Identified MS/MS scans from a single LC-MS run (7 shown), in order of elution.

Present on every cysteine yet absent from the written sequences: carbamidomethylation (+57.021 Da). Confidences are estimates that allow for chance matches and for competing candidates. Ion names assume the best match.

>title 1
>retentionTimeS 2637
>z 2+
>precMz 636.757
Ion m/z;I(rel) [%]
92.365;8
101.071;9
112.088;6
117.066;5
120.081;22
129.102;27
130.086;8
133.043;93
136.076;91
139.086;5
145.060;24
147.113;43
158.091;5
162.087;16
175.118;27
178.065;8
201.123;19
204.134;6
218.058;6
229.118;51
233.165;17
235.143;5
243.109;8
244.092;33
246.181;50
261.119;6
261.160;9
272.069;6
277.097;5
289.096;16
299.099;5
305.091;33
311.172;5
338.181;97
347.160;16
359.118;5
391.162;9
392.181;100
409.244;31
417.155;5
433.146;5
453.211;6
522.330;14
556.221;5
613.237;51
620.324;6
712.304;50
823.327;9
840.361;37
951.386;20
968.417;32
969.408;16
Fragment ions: {"y2+": 338.181, "Imm-C(cam)": 133.043, "Imm-Y": 136.076, "y4+": 613.237, "y5+": 712.304, "y6+": 840.361, "b3+": 305.091, "y7+": 968.417, "y1+": 175.118, "b2+": 145.060, "y7-NH3+": 951.386, "int(CQ)": 289.096, "Imm-Q": 101.071, "Imm-R-NH3": 112.088, "y3+": 453.211, "int(GC)": 218.058, "b4+": 433.146, "y1-NH3+": 158.091, "y8-NH3++": 556.221, "int(CQQ)": 417.155, "a3+": 277.097, "a2+": 117.066}
Candidate sequences:
#1 SGCQQVCDYR [firm, 99%]
Chemical formula: C49H77N17O19S2; Share of listed intensity explained: 53%

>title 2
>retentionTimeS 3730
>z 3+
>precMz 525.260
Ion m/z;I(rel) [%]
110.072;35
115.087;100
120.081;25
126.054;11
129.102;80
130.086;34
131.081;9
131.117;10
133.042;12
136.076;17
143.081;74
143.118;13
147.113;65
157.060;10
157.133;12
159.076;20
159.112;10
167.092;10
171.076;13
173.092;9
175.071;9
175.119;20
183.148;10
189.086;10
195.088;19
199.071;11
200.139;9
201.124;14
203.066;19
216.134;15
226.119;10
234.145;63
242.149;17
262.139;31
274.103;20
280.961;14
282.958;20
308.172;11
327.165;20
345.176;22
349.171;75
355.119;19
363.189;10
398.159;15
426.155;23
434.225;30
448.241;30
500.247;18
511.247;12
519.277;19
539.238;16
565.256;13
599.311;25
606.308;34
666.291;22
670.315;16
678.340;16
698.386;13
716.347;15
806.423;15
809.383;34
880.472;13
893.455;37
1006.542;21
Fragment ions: {"a2+": 115.087, "y1-H2O+": 129.102, "y3+": 349.171, "b2+": 143.081, "y1+": 147.113, "y9+": 893.455, "Imm-H": 110.072, "y6+": 606.308, "y1-NH3+": 130.086, "y2+": 262.139, "y4+": 448.241, "int(ACGH)": 426.155, "int(SAVS)": 345.176, "y10+": 1006.542, "y5+": 519.277, "int(CGH)": 355.119, "y14++": 716.347, "y8+": 806.423, "Imm-C(cam)": 133.042, "int(GHL)": 308.172}
Candidate sequences:
#1 AAACGHLSSLSAVSDK [firm, 99%]
Chemical formula: C64H108N20O24S; Share of listed intensity explained: 51%; Protein: CBM20 domain-containing protein (GLYMA_10G298000, A0A0R0I7Q2); Protein positions: 841-856

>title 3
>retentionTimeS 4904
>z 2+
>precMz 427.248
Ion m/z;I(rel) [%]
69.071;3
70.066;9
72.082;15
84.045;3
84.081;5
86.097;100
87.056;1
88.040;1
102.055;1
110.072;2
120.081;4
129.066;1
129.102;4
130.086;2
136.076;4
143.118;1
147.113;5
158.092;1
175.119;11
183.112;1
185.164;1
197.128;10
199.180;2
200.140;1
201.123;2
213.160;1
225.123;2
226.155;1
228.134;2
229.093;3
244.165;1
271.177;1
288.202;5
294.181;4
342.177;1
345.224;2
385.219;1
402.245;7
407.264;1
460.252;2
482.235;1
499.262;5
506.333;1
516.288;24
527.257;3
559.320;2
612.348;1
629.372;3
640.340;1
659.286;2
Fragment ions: {"Imm-L/I": 86.097, "y4+": 516.288, "y1+": 175.119, "a2+": 197.128, "y3+": 402.245, "y4-NH3+": 499.262, "y2+": 288.202, "y5+": 629.372, "int(NN)": 229.093, "a1+": 84.045, "int(IN)": 228.134, "b2+": 225.123, "Imm-N": 87.056, "y2-NH3+": 271.177, "y1-NH3+": 158.092, "y3-NH3+": 385.219, "y5-NH3+": 612.348, "int(INN)": 342.177, "int(IN-CO)": 200.140}
Candidate sequences:
#1 [-17.0265]-QLINNIR [firm, 99%]
Chemical formula: C37H64N12O11; Share of listed intensity explained: 68%

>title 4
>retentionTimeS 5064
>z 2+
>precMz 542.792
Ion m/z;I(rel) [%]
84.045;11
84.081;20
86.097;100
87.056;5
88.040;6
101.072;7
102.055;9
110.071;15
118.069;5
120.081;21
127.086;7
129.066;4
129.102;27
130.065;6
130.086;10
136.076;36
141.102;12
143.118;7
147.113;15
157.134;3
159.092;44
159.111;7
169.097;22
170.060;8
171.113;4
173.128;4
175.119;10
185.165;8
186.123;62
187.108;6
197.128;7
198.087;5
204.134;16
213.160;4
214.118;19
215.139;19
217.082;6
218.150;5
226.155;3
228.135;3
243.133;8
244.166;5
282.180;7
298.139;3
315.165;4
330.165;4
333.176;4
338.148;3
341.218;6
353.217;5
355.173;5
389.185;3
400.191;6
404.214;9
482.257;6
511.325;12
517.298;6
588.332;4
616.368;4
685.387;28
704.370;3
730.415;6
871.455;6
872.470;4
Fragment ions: {"Imm-L/I": 86.097, "a2+": 186.123, "Imm-W": 159.092, "y7+": 685.387, "y1-H2O+": 129.102, "int(PA)": 169.097, "Imm-K-NH3": 84.081, "b2+": 214.118, "y2+": 204.134, "y1+": 147.113, "int(PA-CO)": 141.102, "Imm-E-H2O": 84.045, "y1-NH3+": 130.086, "y4+": 404.214, "Imm-E": 102.055, "int(PAI)": 282.180, "y8+": 871.455, "y5+": 517.298, "int(PAIAE)": 482.257, "y2-NH3+": 187.108, "int(WPA)": 355.173, "int(PAIA)": 353.217, "a1+": 87.056, "y6+": 588.332, "y3-H2O+": 315.165, "y3+": 333.176}
Candidate sequences:
#1 NVWPAIAEGK [firm, 99%]
Chemical formula: C50H77N13O14; Share of listed intensity explained: 62%; Protein: Enoyl reductase (ER) domain-containing protein (LOC100813682, C6TID4); Protein positions: 282-291

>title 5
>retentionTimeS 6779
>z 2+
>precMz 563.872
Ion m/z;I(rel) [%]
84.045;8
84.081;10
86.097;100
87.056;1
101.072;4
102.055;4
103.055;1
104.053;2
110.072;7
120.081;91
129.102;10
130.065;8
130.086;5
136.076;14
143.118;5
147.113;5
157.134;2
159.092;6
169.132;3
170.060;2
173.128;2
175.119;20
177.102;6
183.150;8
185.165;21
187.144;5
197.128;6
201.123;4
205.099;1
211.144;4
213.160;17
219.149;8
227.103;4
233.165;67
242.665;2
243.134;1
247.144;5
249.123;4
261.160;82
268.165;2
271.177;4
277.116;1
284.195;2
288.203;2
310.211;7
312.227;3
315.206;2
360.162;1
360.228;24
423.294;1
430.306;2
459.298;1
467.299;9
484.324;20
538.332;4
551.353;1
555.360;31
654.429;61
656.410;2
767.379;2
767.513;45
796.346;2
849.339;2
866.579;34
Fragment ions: {"Imm-L/I": 86.097, "Imm-F": 120.081, "b2+": 261.160, "a2+": 233.165, "y6+": 654.429, "y7+": 767.513, "y8+": 866.579, "y5+": 555.360, "b3+": 360.228, "int(VI-CO)": 185.165, "y4+": 484.324, "y1+": 175.119, "int(VI)": 213.160, "y4-NH3+": 467.299, "int(FV-CO)": 219.149, "int(PVL)": 310.211, "int(PV)": 197.128, "int(FV)": 247.144, "y5-NH3+": 538.332, "y2-NH3+": 271.177, "int(VIV)": 312.227, "int(PV-CO)": 169.132, "y2+": 288.203, "int(VAP)": 268.165, "int(IVA)": 284.195, "int(FVIV)": 459.298}
Candidate sequences:
#1 LFVIVAPVLR [firm, 99%]
Chemical formula: C56H95N13O11; Share of listed intensity explained: 82%

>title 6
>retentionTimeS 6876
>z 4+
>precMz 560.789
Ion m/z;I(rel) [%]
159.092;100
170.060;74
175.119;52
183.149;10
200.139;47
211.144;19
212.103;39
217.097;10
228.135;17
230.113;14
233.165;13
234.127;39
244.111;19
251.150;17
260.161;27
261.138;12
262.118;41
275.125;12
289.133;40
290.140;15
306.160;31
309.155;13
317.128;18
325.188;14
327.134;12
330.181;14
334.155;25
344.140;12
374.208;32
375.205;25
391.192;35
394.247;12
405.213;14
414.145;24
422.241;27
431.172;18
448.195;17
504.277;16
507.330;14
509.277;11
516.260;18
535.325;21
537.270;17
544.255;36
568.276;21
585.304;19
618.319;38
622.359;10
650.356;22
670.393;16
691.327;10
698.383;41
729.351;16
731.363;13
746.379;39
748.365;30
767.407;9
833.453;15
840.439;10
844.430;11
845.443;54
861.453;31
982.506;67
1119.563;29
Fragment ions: {"Imm-W": 159.092, "y8+": 982.506, "y7+": 845.443, "y1+": 175.119, "y6+": 746.379, "y5+": 618.319, "b4-NH3+": 544.255, "y3+": 391.192, "a2+": 306.160, "y9+": 1119.563, "int(FNL)": 375.205, "b2+": 334.155, "b3-NH3+": 431.172, "b3+": 448.195, "y6-NH3+": 729.351, "y4+": 504.277, "b5-NH3+": 691.327, "y14++": 840.439}
Candidate sequences:
#1 WFNLFATQLHHVQNLTDR [firm, 99%]
Chemical formula: C103H150N30O27; Share of listed intensity explained: 39%
Probably mixed in: LPNPLYYIQ, 2+, precursor 560.81. Ions: b2+ 211.144, y2+ 260.161, b3+ 325.188, b4+ 422.241, b5+ 535.325, b6+ 698.383, b7+ 861.453

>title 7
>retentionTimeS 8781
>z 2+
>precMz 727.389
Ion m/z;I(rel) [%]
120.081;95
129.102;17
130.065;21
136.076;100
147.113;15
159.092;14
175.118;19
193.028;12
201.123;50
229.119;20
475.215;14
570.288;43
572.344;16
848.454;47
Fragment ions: {"Imm-Y": 136.076, "Imm-F": 120.081, "a2+": 201.123, "y7+": 848.454, "b2+": 229.119, "y1+": 175.118, "y5+": 572.344, "b4-H2O+": 475.215}
Candidate sequences:
#1 DLYTIFEGLINR [good, 90%]
Chemical formula: C67H104N16O20; Share of listed intensity explained: 75%

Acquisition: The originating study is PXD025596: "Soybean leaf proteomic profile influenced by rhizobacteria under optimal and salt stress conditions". Source species: Glycine max. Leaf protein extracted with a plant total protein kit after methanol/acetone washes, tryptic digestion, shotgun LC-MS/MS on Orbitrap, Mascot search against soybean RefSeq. Sample details: material: leaf; setting: growth chamber, vermiculite; time: 28 days after planting. enzyme=trypsin. The peptides were measured on Q Exactive HF.